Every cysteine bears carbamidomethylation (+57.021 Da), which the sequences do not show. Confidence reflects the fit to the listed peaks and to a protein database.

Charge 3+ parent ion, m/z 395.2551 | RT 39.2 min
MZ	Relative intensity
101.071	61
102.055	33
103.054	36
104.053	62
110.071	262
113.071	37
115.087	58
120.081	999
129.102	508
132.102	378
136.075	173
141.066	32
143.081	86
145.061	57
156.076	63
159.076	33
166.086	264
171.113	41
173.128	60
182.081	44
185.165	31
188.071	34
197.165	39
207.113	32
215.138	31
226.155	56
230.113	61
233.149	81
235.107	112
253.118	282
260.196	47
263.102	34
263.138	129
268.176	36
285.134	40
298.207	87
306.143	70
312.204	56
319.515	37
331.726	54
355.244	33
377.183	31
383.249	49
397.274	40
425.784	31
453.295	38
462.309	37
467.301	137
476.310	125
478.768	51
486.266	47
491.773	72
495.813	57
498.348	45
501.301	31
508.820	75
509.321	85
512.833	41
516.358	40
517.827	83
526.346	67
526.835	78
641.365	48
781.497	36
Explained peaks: y1 at 132.102, y2 at 233.149, b4 at 453.295, b7++ at 397.274, b8++ at 425.784, b9++ at 476.310, b10++ at 526.835, y2-H2O at 215.138, b2-NH3 at 268.176, b6-H2O++ at 331.726, b9-H2O++ at 467.301, b10-H2O++ at 517.827
Possible peptides:
- KRAPKVLGTTL | very strong, 99%
Modified residues: none
Elemental formula: C53H98N16O14
Calculated monoisotopic mass: 1182.7448 Da
Precursor error: -1.2 ppm
Explained intensity: 19%
Source protein: Ganglioside-induced differentiation-associated protein 1 (GDAP1, Q8TB36)
Species: Homo sapiens
Observed mass: 1182.743 Da

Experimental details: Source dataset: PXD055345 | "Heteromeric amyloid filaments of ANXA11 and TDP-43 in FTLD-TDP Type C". This sample is of Homo sapiens origin. Conditions of this sample: material: prefrontal cortex, sarkosyl-insoluble filament extract; clinical group: FTLD-TDP type C; extract: sarkosyl-insoluble, chymotrypsin digest; fraction: 4. The digestion used chymotrypsin. Mass spectrometer: Q Exactive Plus. Fragmentation method: HCD.